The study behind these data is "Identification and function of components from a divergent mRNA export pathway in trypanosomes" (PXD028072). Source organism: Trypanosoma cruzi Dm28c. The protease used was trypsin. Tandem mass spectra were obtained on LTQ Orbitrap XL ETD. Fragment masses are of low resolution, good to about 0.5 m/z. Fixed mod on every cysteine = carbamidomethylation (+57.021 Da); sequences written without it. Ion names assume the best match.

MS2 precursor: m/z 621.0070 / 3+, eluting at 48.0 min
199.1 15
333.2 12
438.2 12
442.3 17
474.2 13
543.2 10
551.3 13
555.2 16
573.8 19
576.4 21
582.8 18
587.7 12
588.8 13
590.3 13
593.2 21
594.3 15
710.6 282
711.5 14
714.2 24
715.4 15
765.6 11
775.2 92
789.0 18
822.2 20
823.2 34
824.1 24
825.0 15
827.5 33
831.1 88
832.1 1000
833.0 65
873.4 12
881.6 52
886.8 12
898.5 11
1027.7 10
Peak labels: 710.6 y14(2+), 775.2 y15(2+) +E, 832.1 y16(2+) +N, 881.6 y17(2+) +V, 823.2 y16-H2O(2+)
Shortlist:
1. VVNEPTAAALAYGLDKTK: probable
Modified residues: none | Formula: C83H137N21O27 | Precursor mass error: -0.1 ppm | Explained intensity: 70% | Cleavages seen: 4 of 17 | Precursor neutral mass: 1859.999 Da